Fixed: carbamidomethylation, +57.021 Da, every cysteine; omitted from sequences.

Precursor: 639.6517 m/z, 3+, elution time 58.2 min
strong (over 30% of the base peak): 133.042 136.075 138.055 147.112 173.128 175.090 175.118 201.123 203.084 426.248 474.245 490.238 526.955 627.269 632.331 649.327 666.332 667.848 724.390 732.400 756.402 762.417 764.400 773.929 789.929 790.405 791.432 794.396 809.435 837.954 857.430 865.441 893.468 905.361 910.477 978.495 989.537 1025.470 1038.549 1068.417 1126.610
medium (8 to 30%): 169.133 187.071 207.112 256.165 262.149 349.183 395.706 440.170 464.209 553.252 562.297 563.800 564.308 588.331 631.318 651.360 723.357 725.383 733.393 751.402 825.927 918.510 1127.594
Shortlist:
#1 QKPVPVSIYDYYDSSR (confidence 0.90)
Theoretical neutral mass: 1915.9316 Da
Mass error: +0.9 ppm
Measured neutral mass: 1915.933 Da
Residues the ladder does not order: Q1-I8
Peak annotations:
| m/z | ion |
|---|---|
| 136.075 | immonium Y |
| 175.118 | y1 |
| 262.149 | y2 |
| 349.183 | y3 |
| 464.209 | y4 |
| 564.308 | b10 2+ |
| 627.269 | y5 |
| 905.361 | y7 |
| 1068.417 | y8 |
| 1127.594 | b10 |

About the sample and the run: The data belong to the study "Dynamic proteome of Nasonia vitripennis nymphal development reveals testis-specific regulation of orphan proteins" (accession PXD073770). The origin of the sample is Nasonia vitripennis. Enzyme used for proteolysis: trypsin. Source instrument: Q Exactive HF.